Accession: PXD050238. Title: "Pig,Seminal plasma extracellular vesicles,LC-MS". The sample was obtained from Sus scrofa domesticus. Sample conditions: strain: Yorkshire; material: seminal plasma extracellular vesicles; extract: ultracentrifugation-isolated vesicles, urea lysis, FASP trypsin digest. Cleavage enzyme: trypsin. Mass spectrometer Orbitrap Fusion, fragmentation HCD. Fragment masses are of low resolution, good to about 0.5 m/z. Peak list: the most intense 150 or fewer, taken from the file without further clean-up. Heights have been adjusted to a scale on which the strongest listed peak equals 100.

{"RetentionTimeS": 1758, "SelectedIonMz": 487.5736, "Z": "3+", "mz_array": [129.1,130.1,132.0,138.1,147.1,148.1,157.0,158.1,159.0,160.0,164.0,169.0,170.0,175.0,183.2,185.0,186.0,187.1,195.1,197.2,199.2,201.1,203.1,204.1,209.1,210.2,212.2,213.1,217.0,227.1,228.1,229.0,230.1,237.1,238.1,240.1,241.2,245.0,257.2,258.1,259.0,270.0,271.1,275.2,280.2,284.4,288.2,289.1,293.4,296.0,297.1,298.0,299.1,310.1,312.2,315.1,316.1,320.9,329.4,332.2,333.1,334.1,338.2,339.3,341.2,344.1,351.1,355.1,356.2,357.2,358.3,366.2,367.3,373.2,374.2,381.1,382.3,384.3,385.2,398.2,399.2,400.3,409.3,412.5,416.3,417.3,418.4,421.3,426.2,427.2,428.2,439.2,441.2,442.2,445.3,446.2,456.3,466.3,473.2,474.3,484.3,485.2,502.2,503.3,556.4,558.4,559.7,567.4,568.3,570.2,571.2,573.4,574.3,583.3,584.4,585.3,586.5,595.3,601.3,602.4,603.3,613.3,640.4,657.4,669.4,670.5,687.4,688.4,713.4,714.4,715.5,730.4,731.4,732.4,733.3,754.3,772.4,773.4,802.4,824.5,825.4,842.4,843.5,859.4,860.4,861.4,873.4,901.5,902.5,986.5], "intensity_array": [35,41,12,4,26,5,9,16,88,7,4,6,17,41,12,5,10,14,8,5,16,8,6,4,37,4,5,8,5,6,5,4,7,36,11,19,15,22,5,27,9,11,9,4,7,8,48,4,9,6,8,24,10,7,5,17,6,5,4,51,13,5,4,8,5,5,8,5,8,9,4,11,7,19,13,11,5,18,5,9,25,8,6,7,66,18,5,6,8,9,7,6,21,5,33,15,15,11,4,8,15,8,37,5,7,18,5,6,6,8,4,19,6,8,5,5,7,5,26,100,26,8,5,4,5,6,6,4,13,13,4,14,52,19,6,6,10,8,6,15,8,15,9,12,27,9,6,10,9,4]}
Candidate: KEDEVEEWQLR
Posterior probability: 0.99
Mods: none; Calculated mass: 1459.6943 Da; Mass error: +3.2 ppm; Intensity explained: 34%; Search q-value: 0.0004; Neutral mass: 1459.699 Da; Order not shown by the fragments: K1-E2
Annotation:
602.4	y4+
159.0	imm. W
416.3	y3+
731.4	y5+
288.2	y2+
175.0	y1+
502.2	b4+
258.1	b2+
860.4	y6+
603.3	y4+ iso1
601.3	b5+
732.4	y5+ iso1
373.2	b3+
417.3	y3+ iso1
158.1	y1-NH3+
730.4	b6+
187.1	b3++
859.4	b7+
861.4	y6+ iso1
398.2	y3-H2O+
503.3	b4+ iso1